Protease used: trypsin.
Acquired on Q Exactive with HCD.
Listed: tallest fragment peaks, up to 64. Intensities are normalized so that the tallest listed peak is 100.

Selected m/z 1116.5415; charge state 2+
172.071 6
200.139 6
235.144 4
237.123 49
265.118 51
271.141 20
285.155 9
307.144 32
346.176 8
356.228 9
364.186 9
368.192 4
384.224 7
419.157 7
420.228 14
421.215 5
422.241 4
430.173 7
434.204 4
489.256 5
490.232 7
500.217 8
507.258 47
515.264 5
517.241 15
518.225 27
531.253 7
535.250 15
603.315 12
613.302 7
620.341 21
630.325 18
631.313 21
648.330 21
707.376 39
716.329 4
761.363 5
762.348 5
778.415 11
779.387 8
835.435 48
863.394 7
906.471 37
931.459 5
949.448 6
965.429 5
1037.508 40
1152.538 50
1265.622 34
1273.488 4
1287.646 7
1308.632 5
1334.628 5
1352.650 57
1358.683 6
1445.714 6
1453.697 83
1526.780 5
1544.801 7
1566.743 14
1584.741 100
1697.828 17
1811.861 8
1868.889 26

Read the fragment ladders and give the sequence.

The precursor at m/z 1116.5415 with charge 2+ has a neutral mass of 2231.068 Da.

The y series goes from the C-terminus, and its starting value is water plus a proton (19.018):
y2 307.144: +288.126 = a gap (could be C(+57.02) + K, in either order)
y3 420.228: +113.084 = L/I
y4 507.258: +87.030 = S
y5 620.341: +113.083 = L/I
y6 707.376: +87.035 = S
y7 778.415: +71.039 = A
y8 835.435: +57.020 = G
y9 906.471: +71.036 = A
y10 1037.508: +131.037 = M
y11 1152.538: +115.030 = D
y12 1265.622: +113.084 = L/I
y13 1352.650: +87.028 = S
y14 1453.697: +101.047 = T
y15 1584.741: +131.044 = M
y16 1697.828: +113.087 = L/I
y17 1811.861: +114.033 = N
y18 1868.889: +57.028 = G
Interval from the last y ion to the full peptide (MH+): 363.19 = a stretch of undetermined residues

b series (read from the N-terminus; start 1.007, a proton):
b2 265.118: +264.111 = a gap (could be T + Y, in either order)
b3 364.186: +99.068 = V
b5 535.250: +171.064 = a gap (could be G + N, in either order)
b6 648.330: +113.080 = L/I

From these steps alone: (264.111 Da)VGNLMTSLDMAGASLSL(288.126 Da). Any L could be I.

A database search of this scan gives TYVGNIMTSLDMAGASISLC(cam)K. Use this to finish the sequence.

264.111: TY, 264.111 by calculation
288.126: C(cam)K, 288.126 by calculation
Calculated mass 2231.064 Da; observed 2231.068 Da.

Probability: 99%
What each peak is: [(1584.741, "y15"), (1453.697, "y14"), (1352.650, "y13"), (265.118, "b2"), (1152.538, "y11"), (237.123, "a2"), (835.435, "y8"), (507.258, "y4"), (1037.508, "y10"), (707.376, "y6"), (906.471, "y9"), (1265.622, "y12"), (307.144, "y2"), (518.225, "b5-NH3"), (1868.889, "y18"), (620.341, "y5"), (648.330, "b6"), (631.313, "b6-NH3"), (271.141, "int VGN"), (630.325, "b6-H2O"), (1697.828, "y16"), (517.241, "b5-H2O"), (535.250, "b5"), (1566.743, "y15-H2O"), (420.228, "y3"), (603.315, "y5-NH3"), (778.415, "y7"), (285.155, "int GNI"), (364.186, "b3"), (1811.861, "y17"), (346.176, "b3-H2O"), (384.224, "int VGNI"), (863.394, "b8-NH3"), (490.232, "y4-NH3"), (172.071, "int GN"), (949.448, "b9-H2O"), (762.348, "b7-NH3"), (1334.628, "y13-H2O"), (489.256, "y4-H2O"), (761.363, "b7-H2O"), (434.204, "int YVGN")]